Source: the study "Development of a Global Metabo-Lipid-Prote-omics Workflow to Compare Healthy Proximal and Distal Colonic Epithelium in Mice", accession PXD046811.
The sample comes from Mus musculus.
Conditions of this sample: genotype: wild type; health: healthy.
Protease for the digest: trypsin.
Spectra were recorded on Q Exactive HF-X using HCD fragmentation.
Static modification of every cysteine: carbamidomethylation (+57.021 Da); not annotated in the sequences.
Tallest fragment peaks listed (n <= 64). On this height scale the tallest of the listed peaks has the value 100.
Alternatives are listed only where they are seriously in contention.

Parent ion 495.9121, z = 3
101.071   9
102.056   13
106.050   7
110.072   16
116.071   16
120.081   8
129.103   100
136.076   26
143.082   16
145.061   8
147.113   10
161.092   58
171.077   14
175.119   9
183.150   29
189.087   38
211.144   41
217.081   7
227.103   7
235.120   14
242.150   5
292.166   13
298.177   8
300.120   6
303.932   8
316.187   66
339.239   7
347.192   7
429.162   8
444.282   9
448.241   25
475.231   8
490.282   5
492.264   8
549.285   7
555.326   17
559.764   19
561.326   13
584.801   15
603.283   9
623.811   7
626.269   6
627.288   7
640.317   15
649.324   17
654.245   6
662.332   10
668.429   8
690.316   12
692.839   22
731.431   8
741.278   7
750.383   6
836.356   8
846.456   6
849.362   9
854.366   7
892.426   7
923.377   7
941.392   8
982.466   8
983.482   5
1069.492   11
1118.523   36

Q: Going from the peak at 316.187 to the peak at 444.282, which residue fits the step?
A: Peak-to-peak difference 128.095; matches lysine (K), residue mass 128.095.

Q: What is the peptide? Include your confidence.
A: TSEANHDSSLKPLS (prob. 0.99)

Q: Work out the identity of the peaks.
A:
316.187  y3
161.092  a2
189.087  b2
692.839  y13++
649.324  y12++
110.072  imm(H)
584.801  y11++
640.317  y12-H2O++
171.077  b2-H2O
102.056  imm(E)
444.282  y4
731.431  y7
492.264  y9++
298.177  y3-H2O
339.239  internal LKP
549.285  y10++
106.050  y1
846.456  y8
300.120  b3-H2O